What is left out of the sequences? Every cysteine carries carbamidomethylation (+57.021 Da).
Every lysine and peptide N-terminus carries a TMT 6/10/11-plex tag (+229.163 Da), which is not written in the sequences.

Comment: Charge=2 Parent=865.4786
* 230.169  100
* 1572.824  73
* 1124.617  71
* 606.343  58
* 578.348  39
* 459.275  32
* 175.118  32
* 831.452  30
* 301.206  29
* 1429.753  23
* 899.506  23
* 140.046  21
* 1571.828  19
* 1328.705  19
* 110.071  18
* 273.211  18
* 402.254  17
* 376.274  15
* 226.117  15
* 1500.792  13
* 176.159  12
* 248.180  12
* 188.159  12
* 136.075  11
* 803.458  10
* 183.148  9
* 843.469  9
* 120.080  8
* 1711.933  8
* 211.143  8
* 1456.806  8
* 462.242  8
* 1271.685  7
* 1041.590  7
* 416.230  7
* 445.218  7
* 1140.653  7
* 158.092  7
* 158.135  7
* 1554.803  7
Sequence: ATGFPQPIVQWTR
Certainty: 99%
Modifications: only the fixed ones
Chemical formula: C78[13C]4H125N20[15N]O20
Theoretical neutral mass: 1728.9514 Da
Precursor error: -5.1 ppm
Share of listed intensity explained: 70%
Protein match: protein-tyrosine-phosphatase (NEMVEDRAFT_v1g205787, A7S2I3)
Position in protein: 652-664
Cleavage: one end was not made by the enzyme
Residues whose order the peaks leave open: P5-Q6, P7-I8, W11-T12
Interpreted peaks:
imm(F)	120.080
y1-NH3	158.092
y1	175.118
PI-CO internal	183.148
PI internal	211.143
PQ internal	226.117
intact tag	230.169
a1	273.211
b1	301.206
b2	402.254
y3-NH3	445.218
b3	459.275
y3	462.242
a4	578.348
b4	606.343
a6	803.458
b6	831.452
y7	899.506
b8	1041.590
y9	1124.617
b9	1140.653
y10	1271.685
y11	1328.705
y12	1429.753

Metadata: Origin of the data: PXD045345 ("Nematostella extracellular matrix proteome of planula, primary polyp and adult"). The sample was obtained from Nematostella vectensis. Sample details: material: decellularized mesoglea (extracellular matrix). The proteins underwent trypsin digestion. Which instrument? Q Exactive.